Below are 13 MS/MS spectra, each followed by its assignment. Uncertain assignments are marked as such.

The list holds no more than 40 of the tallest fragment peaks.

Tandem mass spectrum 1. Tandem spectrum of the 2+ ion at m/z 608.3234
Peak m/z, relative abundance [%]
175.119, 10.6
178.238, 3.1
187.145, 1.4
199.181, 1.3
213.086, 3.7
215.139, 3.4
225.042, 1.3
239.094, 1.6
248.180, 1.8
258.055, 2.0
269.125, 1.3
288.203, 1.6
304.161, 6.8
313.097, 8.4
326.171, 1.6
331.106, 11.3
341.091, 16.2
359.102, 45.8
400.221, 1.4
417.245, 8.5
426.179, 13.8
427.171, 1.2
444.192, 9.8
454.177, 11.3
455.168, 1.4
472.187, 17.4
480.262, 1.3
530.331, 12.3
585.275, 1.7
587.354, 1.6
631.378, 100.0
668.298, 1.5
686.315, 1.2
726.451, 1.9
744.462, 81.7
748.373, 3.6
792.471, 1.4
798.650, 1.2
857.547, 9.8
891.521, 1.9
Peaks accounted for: 175.12 [y1+]; 187.15 [int(TL-CO)]; 215.14 [int(TL)]; 258.06 [b2+]; 304.16 [y2+]; 331.11 [a3+]; 341.09 [b3-H2O+]; 359.10 [b3+]; 400.22 [y3-NH3+]; 417.25 [y3+]; 444.19 [a4+]; 454.18 [b4-H2O+]; 472.19 [b4+]; 530.33 [y4+]; 585.28 [b5+]; 631.38 [y5+]; 686.32 [b6+]; 726.45 [y6-H2O+]; 744.46 [y6+]; 857.55 [y7+]
Proposed peptide: C[Carbamidomethyl]N[Ammonia-loss]TLITLIER
Confidence in the match: 75%
Could also be: nothing close

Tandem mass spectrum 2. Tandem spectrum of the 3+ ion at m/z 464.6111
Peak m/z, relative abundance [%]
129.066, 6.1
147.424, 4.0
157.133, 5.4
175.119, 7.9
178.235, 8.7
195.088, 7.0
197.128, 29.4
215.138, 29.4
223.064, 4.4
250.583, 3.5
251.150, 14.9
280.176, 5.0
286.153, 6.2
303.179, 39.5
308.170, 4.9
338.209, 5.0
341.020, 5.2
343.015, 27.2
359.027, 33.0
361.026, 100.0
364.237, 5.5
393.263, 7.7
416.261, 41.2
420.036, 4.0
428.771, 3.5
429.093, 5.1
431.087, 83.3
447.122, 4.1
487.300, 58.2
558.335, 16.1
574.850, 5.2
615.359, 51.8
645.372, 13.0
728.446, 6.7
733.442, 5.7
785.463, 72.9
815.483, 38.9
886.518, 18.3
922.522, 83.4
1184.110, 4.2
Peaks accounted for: 129.07 [int(GA)]; 175.12 [y1+]; 195.09 [int(HG)]; 215.14 [a2+]; 251.15 [int(LH)]; 286.15 [y2-NH3+]; 303.18 [y2+]; 308.17 [int(LHG)]; 338.21 [b3-H2O+]; 364.24 [int(ILH)]; 416.26 [y3+]; 487.30 [y4+]; 558.34 [y5+]; 574.85 [y11++]; 615.36 [y6+]; 645.37 [b6-H2O+]; 728.45 [y7+]; 785.46 [y8+]; 815.48 [b8-H2O+]; 886.52 [b9-H2O+]; 922.52 [y9+]
Proposed peptide: EIILHGLGAAIQR picked at isotope +1
Confidence in the match: 99%
Could also be: nothing close
Modified residues: none
Calculated monoisotopic mass: 1389.8092 Da
Order not fixed by the main ion series: E1-I2

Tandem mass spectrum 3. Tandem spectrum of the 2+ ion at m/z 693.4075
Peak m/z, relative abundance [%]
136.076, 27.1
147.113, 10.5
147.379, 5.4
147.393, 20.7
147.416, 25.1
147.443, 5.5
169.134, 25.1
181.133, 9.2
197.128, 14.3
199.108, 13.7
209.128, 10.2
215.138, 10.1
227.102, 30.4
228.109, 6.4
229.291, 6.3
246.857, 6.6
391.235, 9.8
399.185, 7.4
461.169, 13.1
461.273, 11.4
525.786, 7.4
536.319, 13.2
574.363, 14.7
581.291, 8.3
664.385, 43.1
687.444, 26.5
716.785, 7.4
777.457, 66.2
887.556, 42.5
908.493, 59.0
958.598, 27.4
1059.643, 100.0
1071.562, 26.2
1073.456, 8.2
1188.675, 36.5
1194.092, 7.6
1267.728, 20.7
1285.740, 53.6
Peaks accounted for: 147.11 [y1+]; 169.13 [a2+]; 197.13 [b2+]; 199.11 [int(PE-CO)]; 227.10 [int(PE)]; 399.19 [int(PETA)]; 461.27 [y5+]; 574.36 [y6+]; 581.29 [b6-H2O+]; 687.44 [y7+]; 887.56 [y9+]; 958.60 [y10+]; 1059.64 [y11+]; 1188.68 [y12+]; 1267.73 [y13-H2O+]; 1285.74 [y13+]
Proposed peptide: VPETATVLLSGGIK picked at isotope +1
Confidence in the match: 99%
Could also be: nothing close
Modified residues: none
Calculated monoisotopic mass: 1383.7973 Da
Order not fixed by the main ion series: T6-V7, S10-I13

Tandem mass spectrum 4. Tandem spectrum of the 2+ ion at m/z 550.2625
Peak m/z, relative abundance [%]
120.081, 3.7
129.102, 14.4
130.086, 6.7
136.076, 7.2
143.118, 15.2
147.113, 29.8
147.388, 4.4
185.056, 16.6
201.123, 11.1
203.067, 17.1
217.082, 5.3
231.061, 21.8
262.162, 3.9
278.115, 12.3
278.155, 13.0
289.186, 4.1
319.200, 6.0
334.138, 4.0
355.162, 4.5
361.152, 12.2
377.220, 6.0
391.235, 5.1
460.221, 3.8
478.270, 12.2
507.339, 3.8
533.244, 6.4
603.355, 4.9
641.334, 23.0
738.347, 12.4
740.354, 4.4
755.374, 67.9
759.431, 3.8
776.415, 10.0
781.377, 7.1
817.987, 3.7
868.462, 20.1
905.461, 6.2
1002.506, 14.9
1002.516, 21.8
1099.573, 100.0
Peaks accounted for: 129.10 [y1-H2O+]; 130.09 [y1-NH3+]; 136.08 [Y immonium]; 147.11 [y1+]; 201.12 [int(TV)]; 203.07 [a2+]; 231.06 [b2+]; 278.12 [int(NY)]; 278.16 [y2+]; 377.22 [y3+]; 478.27 [y4+]; 641.33 [y5+]; 738.35 [y6-NH3+]; 755.37 [y6+]; 868.46 [y7+]
Proposed peptide: DDINYTVMK picked at isotope +1
Confidence in the match: 99%
Could also be: nothing close
Modified residues: none
Calculated monoisotopic mass: 1097.5063 Da
Order not fixed by the main ion series: none

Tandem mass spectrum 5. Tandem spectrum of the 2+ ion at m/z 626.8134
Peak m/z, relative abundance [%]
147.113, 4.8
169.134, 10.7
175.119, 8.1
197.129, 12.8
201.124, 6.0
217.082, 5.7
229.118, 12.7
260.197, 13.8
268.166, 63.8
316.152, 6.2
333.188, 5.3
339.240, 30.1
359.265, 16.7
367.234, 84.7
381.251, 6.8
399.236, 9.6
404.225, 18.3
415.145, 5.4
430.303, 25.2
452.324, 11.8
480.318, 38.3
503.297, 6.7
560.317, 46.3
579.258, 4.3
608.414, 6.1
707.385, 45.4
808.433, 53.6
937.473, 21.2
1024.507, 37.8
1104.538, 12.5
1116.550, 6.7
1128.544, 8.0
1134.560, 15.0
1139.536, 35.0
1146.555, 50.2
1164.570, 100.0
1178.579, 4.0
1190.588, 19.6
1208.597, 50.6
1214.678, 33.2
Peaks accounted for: 175.12 [y1+]; 201.12 [a2+]; 229.12 [b2+]; 316.15 [b3+]; 333.19 [y3+]; 404.23 [y4+]; 503.30 [y5+]; 560.32 [y6+]; 707.39 [y7+]; 808.43 [y8+]; 937.47 [y9+]; 1024.51 [y10+]; 1139.54 [y11+]
Proposed peptide: LN[Deamidated]SETFGVASAR
Confidence in the match: 99%
Could also be: nothing close
Modified residues: deamidation on N2
Calculated monoisotopic mass: 1251.6095 Da
Order not fixed by the main ion series: S10-A11

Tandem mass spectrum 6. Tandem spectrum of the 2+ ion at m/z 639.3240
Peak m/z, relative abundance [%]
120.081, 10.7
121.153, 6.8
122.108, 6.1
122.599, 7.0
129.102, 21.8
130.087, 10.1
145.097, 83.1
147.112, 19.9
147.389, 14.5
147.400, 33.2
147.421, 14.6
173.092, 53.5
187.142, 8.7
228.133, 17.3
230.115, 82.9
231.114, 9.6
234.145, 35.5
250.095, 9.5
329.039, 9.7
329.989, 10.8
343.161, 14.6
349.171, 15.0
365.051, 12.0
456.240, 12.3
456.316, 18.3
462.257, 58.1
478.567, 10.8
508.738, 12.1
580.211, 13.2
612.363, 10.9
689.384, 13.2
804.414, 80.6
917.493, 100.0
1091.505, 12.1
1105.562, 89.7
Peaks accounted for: 129.10 [y1-H2O+]; 130.09 [y1-NH3+]; 145.10 [a2+]; 147.11 [y1+]; 173.09 [b2+]; 228.13 [int(NI)]; 230.12 [b3+]; 234.15 [y2+]; 343.16 [int(IDN)]; 349.17 [y3+]; 462.26 [y4+]; 689.38 [y6+]; 804.41 [y7+]; 917.49 [y8+]; 1105.56 [y10+]
Proposed peptide: TAGMIDNIIDSK
Confidence in the match: 99%
Could also be: nothing close
Modified residues: none
Calculated monoisotopic mass: 1276.6333 Da
Cleavage: one end was not made by the enzyme
Order not fixed by the main ion series: T1-A2, N7-I8

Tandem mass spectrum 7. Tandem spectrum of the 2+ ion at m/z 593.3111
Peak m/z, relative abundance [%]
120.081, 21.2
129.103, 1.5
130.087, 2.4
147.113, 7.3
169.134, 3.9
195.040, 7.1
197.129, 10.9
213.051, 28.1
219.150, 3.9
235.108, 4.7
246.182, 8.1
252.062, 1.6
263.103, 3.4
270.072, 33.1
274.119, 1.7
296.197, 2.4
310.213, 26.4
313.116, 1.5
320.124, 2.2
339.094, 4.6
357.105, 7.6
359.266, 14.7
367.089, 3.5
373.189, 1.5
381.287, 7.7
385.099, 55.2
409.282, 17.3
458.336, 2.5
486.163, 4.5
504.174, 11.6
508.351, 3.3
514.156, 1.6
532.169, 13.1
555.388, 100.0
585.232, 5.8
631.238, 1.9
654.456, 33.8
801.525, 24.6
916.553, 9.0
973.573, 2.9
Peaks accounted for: 120.08 [F immonium]; 129.10 [y1-H2O+]; 130.09 [y1-NH3+]; 147.11 [y1+]; 169.13 [int(VP-CO)]; 195.04 [b2-H2O+]; 197.13 [int(VP)]; 213.05 [b2+]; 235.11 [int(DF-CO)]; 246.18 [y2+]; 252.06 [b3-H2O+]; 263.10 [int(DF)]; 270.07 [b3+]; 296.20 [int(VPV)]; 310.21 [int(PVL)]; 320.12 [int(GDF)]; 357.11 [a4+]; 359.27 [y3+]; 367.09 [b4-H2O+]; 385.10 [b4+]; 409.28 [int(VPVL)]; 458.34 [y4+]; 504.17 [a5+]; 514.16 [b5-H2O+]; 532.17 [b5+]; 555.39 [y5+]; 631.24 [b6+]; 654.46 [y6+]; 801.53 [y7+]; 916.55 [y8+]; 973.57 [y9+]
Proposed peptide: DN[Ammonia-loss]GDFVPVLVK
Confidence in the match: 75%
Could also be: nothing close

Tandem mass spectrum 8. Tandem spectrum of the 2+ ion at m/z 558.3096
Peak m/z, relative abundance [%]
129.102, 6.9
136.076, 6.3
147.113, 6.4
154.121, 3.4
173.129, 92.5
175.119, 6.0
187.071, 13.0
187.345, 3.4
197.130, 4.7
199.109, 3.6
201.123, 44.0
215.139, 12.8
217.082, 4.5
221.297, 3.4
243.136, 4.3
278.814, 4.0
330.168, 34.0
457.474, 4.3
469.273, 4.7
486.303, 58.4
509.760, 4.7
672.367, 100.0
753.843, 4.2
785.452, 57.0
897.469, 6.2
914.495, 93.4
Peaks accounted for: 173.13 [a2+]; 175.12 [y1+]; 187.07 [int(GE)]; 197.13 [int(TI-H2O)]; 199.11 [int(PT)]; 201.12 [b2+]; 215.14 [int(TI)]; 243.14 [int(IE)]; 330.17 [b3+]; 469.27 [y4-NH3+]; 486.30 [y4+]; 672.37 [y6+]; 785.45 [y7+]; 897.47 [y8-NH3+]; 914.50 [y8+]
Proposed peptide: SIEIGEPTIR picked at isotope +1
Confidence in the match: 99%
Could also be: nothing close
Modified residues: none
Calculated monoisotopic mass: 1113.6030 Da
Order not fixed by the main ion series: S1-I2, G5-E6, P7-I9

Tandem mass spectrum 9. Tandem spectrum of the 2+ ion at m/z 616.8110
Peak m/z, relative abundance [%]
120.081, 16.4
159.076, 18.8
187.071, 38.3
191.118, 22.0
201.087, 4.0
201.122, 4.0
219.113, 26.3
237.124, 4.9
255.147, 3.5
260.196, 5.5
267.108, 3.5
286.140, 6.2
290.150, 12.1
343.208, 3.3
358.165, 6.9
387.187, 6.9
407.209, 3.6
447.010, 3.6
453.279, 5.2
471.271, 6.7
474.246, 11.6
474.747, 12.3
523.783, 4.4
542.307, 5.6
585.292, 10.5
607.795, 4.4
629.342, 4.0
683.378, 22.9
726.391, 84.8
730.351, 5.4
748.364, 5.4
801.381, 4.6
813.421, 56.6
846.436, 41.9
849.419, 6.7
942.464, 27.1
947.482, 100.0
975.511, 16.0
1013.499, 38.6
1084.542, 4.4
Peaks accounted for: 120.08 [F immonium]; 159.08 [int(SA)]; 191.12 [a2+]; 201.09 [int(AE)]; 219.11 [b2+]; 255.15 [y2-NH3+]; 290.15 [b3+]; 343.21 [y3+]; 407.21 [y9++]; 471.27 [y5+]; 542.31 [y6+]; 607.80 [prec-NH3++]; 629.34 [y7+]; 726.39 [y8+]; 813.42 [y9+]; 942.46 [y10+]; 1013.50 [y11+]; 1084.54 [y12+]
Proposed peptide: FAAESPSAGAAPR picked at isotope +1
Confidence in the match: 99%
Could also be: nothing close
Modified residues: none
Calculated monoisotopic mass: 1230.5993 Da
Order not fixed by the main ion series: G9-A10, A11-R13

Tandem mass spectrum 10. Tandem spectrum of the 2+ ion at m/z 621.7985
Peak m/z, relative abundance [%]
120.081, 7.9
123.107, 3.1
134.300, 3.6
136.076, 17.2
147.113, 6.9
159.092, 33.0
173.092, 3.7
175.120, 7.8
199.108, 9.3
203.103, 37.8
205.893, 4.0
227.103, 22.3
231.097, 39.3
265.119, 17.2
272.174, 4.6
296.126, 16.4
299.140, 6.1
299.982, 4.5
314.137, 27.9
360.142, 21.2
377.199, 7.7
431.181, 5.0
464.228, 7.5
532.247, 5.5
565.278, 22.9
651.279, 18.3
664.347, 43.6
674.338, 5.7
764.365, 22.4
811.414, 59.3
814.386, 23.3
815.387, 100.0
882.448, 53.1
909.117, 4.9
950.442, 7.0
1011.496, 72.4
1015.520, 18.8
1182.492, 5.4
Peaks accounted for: 120.08 [F immonium]; 175.12 [y1+]; 203.10 [a2+]; 231.10 [b2+]; 360.14 [b3+]; 377.20 [y3+]; 431.18 [b4+]; 464.23 [y4+]; 565.28 [y5+]; 664.35 [y6+]; 811.41 [y7+]; 882.45 [y8+]; 1011.50 [y9+]
Proposed peptide: TEEAFVTSAMR picked at isotope +1
Confidence in the match: 99%
Could also be: nothing close
Modified residues: none
Calculated monoisotopic mass: 1240.5758 Da
Order not fixed by the main ion series: T1-E2, A9-M10

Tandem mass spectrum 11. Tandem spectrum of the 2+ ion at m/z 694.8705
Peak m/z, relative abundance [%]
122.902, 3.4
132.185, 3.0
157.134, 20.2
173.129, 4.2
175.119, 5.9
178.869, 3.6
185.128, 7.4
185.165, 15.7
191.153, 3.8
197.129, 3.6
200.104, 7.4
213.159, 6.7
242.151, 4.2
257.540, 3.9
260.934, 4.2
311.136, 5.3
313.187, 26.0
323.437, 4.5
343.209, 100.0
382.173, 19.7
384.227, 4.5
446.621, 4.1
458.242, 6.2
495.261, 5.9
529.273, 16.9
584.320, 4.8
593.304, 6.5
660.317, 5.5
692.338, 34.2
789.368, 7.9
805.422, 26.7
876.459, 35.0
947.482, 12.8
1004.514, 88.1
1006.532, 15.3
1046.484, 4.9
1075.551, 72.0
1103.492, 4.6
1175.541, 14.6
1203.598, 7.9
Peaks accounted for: 157.13 [a2+]; 175.12 [y1+]; 185.13 [b2+]; 200.10 [int(QA)]; 242.15 [int(LQ)]; 313.19 [b3+]; 343.21 [y3+]; 384.23 [b4+]; 458.24 [y4+]; 495.26 [b6-NH3+]; 529.27 [y5+]; 593.30 [y12-H2O++]; 692.34 [y6+]; 805.42 [y7+]; 876.46 [y8+]; 947.48 [y9+]; 1004.51 [y10+]; 1075.55 [y11+]; 1203.60 [y12+]
Proposed peptide: ALQAGAALYADPAR picked at isotope +1
Confidence in the match: 99%
Could also be: nothing close
Modified residues: none
Calculated monoisotopic mass: 1386.7256 Da
Order not fixed by the main ion series: A1-L2, P12-A13

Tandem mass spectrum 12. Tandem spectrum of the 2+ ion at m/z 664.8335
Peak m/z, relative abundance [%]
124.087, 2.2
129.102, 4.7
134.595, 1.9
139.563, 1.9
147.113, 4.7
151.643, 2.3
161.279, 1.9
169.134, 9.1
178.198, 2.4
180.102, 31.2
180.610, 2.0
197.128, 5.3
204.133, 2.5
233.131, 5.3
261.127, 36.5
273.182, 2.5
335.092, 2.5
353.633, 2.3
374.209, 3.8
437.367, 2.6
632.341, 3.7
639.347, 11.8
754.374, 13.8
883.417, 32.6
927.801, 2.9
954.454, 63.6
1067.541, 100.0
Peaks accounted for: 197.13 [b2-CH4SO+]; 233.13 [a2+]; 261.13 [b2+]; 374.21 [b3+]; 639.35 [y5+]; 754.37 [y6+]; 883.42 [y7+]; 954.45 [y8+]; 1067.54 [y9+]
Proposed peptide: IM[Oxidation]LAEDYTVTR picked at isotope +1
Confidence in the match: 99%
Could also be: nothing close
Modified residues: oxidation on M2
Calculated monoisotopic mass: 1326.6490 Da
Order not fixed by the main ion series: I1-M2, Y7-R11

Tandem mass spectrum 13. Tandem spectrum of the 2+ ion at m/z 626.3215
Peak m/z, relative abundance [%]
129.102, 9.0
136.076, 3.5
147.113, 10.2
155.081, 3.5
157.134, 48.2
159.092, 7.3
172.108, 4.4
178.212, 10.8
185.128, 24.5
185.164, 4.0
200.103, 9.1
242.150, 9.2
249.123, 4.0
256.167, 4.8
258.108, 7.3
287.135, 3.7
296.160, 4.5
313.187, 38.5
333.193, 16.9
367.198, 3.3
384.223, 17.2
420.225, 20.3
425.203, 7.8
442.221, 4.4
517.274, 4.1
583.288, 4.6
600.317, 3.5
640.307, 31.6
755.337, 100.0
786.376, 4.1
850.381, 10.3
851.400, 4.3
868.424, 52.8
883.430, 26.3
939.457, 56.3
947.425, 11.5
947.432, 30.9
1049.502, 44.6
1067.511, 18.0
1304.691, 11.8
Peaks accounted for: 129.10 [y1-H2O+]; 136.08 [Y immonium]; 147.11 [y1+]; 157.13 [a2+]; 159.09 [W immonium]; 172.11 [int(QA-CO)]; 185.13 [b2+]; 200.10 [int(QA)]; 242.15 [int(IQ)]; 296.16 [b3-NH3+]; 313.19 [b3+]; 333.19 [y2+]; 367.20 [b4-NH3+]; 384.22 [b4+]; 420.23 [y3+]; 583.29 [y4+]; 640.31 [y5+]; 755.34 [y6+]; 851.40 [y7-NH3+]; 868.42 [y7+]; 939.46 [y8+]; 1049.50 [y9-H2O+]; 1067.51 [y9+]
Proposed peptide: AIQALN[Deamidated]GYSWK
Confidence in the match: 99%
Could also be: nothing close
Modified residues: deamidation on N6
Calculated monoisotopic mass: 1250.6295 Da
Order not fixed by the main ion series: A1-I2

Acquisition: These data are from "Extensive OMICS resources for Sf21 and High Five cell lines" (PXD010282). The study's record names Spodoptera frugiperda and Trichoplusia ni. Digestion protease: trypsin. Fragment m/z values are singly charged equivalents where a charge could be assigned, and as recorded otherwise.